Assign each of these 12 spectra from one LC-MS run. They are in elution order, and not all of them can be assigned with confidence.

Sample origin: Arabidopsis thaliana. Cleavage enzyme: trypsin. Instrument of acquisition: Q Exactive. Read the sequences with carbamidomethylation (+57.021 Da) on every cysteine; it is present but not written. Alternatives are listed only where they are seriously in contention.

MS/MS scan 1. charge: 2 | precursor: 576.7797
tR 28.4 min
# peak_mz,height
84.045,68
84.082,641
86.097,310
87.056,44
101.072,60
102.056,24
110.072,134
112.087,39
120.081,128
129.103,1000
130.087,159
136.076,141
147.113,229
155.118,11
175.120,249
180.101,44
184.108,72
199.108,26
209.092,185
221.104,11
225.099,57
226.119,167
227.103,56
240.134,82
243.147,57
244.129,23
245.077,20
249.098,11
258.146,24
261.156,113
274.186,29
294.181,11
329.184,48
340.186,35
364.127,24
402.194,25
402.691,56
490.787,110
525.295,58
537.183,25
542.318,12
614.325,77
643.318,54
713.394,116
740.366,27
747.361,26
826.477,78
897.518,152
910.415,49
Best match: no confident match

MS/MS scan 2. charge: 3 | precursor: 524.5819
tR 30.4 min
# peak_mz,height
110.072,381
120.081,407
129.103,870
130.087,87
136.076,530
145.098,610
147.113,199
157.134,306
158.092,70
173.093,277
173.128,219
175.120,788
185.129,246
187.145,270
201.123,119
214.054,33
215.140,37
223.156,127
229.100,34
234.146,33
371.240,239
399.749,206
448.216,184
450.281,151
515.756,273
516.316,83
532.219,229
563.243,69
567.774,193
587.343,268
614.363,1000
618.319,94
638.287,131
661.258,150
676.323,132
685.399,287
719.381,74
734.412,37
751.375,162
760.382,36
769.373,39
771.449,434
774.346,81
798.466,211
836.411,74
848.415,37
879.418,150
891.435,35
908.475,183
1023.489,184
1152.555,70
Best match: TATM[Oxidation]QDSSFHFRK
Estimated confidence: confident, 99%
Fragment matches:
- y1, 147.113
- y3, 450.281
- y4, 587.343
- y5, 734.412
- y7, 908.475
- b2, 173.093
- y1-H2O, 129.103
- y1-NH3, 130.087
- y9-NH3^2, 567.774
- a2, 145.098
- H immonium, 110.072
- F immonium, 120.081
Likely co-fragmented peptide: RMEDEIVR, charge 2, m/z 524.27; its peaks: y1 175.120, y4 516.316, b4 532.219, b5 661.258, y6 760.382, b6 774.346

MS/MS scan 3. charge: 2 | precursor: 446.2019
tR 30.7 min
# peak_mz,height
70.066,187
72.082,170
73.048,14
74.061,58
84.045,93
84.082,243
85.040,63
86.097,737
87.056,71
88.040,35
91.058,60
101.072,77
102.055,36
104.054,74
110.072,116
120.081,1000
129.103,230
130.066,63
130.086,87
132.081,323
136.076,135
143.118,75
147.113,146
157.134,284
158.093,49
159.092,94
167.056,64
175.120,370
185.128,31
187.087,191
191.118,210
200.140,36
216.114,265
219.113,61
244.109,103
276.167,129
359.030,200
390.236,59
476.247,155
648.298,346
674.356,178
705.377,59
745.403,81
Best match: GWGDTAER
Estimated confidence: tentative, 45%
Fragment matches:
- y1, 175.120
- y4, 476.247
- y6, 648.298
- b2, 244.109
- y1-NH3, 158.093
- a2, 216.114
- T immonium, 74.061
- E-H2O immonium, 84.045
- D immonium, 88.040
- E immonium, 102.055
- W immonium, 159.092

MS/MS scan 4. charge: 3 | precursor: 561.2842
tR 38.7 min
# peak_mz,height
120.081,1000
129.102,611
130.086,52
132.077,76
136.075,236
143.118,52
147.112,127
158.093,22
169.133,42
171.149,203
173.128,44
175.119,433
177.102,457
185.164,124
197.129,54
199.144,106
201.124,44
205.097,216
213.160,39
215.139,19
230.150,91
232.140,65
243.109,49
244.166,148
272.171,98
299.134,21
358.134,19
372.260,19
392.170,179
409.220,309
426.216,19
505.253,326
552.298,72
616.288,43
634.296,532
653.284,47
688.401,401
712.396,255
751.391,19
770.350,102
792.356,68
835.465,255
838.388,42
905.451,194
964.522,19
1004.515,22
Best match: NQDTSTSIFGASTKPK
Estimated confidence: fairly confident, 90%
Fragment matches:
- y1, 147.112
- y2, 244.166
- y3, 372.260
- y7, 688.401
- y8, 835.465
- b2, 243.109
- b3, 358.134
- y1-H2O, 129.102
- y1-NH3, 130.086
- F immonium, 120.081

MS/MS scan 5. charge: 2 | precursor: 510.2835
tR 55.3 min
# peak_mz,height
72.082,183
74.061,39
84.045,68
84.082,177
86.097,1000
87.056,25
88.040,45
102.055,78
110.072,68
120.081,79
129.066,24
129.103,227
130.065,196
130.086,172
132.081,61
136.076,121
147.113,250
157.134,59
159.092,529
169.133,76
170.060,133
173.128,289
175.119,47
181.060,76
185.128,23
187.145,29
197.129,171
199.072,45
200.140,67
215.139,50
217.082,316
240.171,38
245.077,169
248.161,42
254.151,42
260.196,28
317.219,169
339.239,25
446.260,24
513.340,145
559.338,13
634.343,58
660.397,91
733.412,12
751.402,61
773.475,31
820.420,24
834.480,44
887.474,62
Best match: unidentified

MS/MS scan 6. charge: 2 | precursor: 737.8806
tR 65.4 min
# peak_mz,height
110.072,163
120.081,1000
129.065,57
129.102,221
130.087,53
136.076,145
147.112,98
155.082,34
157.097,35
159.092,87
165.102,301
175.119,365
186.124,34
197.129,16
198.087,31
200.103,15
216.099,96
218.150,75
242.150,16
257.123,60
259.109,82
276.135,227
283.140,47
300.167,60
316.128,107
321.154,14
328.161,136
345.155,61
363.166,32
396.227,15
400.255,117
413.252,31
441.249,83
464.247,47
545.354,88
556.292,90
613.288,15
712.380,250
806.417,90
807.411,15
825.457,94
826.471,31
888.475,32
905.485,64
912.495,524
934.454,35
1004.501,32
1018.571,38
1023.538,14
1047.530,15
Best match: no reliable match
Seems to contain ions of: GAAGALLVYDITRR, charge 2, m/z 738.42; its peaks: b2 129.065, y1 175.119, b3 200.103, b4 257.123, b5 328.161, b6 441.249, y4 545.354

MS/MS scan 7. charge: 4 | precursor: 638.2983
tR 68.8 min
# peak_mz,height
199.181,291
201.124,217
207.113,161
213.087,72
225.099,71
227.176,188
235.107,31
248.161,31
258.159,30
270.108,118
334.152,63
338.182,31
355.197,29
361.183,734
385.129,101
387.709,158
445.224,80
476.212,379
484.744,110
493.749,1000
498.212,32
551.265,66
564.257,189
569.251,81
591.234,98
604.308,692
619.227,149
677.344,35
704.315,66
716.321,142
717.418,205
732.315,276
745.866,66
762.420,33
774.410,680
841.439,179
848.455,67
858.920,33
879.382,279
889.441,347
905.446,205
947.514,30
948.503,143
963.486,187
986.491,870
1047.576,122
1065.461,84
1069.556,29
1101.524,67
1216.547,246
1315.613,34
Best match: AVYACSHLFWVDDPDGIKDGER
Estimated confidence: fairly confident, 90%
Fragment matches:
- y3, 361.183
- y4, 476.212
- y5, 604.308
- y7, 774.410
- y7^2, 387.709
- y8, 889.441
- y8^2, 445.224
- y9, 986.491
- y9^2, 493.749
- y10, 1101.524
- y10^2, 551.265
- y11, 1216.547
- y12, 1315.613
- y9-H2O^2, 484.744
- internal YA-CO, 207.113
- internal DP, 213.087
- internal SH, 225.099
- internal YA, 235.107
- internal PDG, 270.108
- internal SHL, 338.182
- internal CSH, 385.129
- internal CSHL, 498.212

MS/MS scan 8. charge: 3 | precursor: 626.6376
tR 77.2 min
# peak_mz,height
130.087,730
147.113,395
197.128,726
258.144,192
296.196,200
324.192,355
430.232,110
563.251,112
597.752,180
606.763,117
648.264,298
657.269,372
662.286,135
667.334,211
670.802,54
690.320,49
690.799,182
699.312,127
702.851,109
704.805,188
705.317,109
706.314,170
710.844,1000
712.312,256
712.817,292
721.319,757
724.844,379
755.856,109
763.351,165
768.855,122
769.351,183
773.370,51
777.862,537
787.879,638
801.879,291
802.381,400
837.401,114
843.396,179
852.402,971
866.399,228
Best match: unidentified

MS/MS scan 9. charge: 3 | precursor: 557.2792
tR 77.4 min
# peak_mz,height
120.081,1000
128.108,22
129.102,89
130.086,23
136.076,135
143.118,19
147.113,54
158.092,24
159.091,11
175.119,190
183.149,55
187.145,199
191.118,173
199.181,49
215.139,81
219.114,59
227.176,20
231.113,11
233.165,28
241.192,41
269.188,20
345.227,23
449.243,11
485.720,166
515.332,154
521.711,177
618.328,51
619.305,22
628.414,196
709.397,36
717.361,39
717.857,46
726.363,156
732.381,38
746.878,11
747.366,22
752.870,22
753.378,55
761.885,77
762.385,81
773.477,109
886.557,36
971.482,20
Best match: none found

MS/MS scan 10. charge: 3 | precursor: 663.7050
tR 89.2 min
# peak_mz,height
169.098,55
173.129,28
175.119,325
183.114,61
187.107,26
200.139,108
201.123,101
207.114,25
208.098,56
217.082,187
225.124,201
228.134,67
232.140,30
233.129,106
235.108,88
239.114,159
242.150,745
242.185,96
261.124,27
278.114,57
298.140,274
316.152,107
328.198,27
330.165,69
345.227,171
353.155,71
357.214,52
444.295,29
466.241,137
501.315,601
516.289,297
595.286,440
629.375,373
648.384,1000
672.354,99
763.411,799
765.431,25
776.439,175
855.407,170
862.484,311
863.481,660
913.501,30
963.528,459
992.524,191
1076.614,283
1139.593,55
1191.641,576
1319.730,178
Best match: IQVSELKDLTVDFGVLGR
Estimated confidence: confident, 99%
Fragment matches:
- y1, 175.119
- y2, 232.140
- y3, 345.227
- y4, 444.295
- y5, 501.315
- y6, 648.384
- y7, 763.411
- y8, 862.484
- y9, 963.528
- y10, 1076.614
- y11, 1191.641
- y12, 1319.730
- b2, 242.150
- b8, 913.501
- y3-NH3, 328.198
- b2-NH3, 225.124
- internal VS-H2O, 169.098
- internal TV-CO, 173.129
- internal TV-H2O, 183.114
- internal VS, 187.107
- internal QV-CO, 200.139
- internal TV, 201.123
- internal SE, 217.082
- internal QV, 228.134
- internal LK, 242.185
- internal VSE-H2O, 298.140
- internal VSE, 316.152
- internal SEL, 330.165
- internal LKD, 357.214

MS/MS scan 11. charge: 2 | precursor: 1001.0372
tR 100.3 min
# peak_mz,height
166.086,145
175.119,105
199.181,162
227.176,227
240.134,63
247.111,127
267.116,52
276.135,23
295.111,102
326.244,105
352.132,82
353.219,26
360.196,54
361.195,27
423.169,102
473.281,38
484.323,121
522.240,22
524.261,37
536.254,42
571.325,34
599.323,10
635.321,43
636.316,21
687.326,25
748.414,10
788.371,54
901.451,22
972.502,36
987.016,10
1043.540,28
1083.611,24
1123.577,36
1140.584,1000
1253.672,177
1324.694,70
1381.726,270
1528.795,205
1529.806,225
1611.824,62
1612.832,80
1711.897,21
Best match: IIVM[Oxidation]FGALPAALTYYWR
Estimated confidence: confident, 99%
Fragment matches:
- y1, 175.119
- y2, 361.195
- y3, 524.261
- y4, 687.326
- y5, 788.371
- y6, 901.451
- y7, 972.502
- y8, 1043.540
- y9, 1140.584
- y10, 1253.672
- y11, 1324.694
- y12, 1381.726
- y13, 1528.795
- b2, 227.176
- b3, 326.244
- b4, 473.281
- b7, 748.414
- y9-NH3, 1123.577
- y14-CH4SO, 1611.824
- a2, 199.181
- internal PAA, 240.134
- internal VM[Oxidation], 247.111
- internal M[Oxidation]F-CO, 267.116
- internal FGA, 276.135
- internal M[Oxidation]F, 295.111
- internal M[Oxidation]FG, 352.132
- internal ALPA, 353.219
- internal IVM[Oxidation], 360.196
- internal M[Oxidation]FGA, 423.169
- y13 isotope, 1529.806
- y14-CH4SO isotope, 1612.832

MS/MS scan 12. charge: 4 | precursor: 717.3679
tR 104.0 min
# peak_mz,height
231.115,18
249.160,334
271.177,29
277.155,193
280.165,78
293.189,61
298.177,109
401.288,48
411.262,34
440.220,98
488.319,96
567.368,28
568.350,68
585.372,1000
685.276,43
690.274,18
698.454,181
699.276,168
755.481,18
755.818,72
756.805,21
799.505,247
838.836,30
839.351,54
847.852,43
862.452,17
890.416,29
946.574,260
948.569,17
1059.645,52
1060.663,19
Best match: no reliable match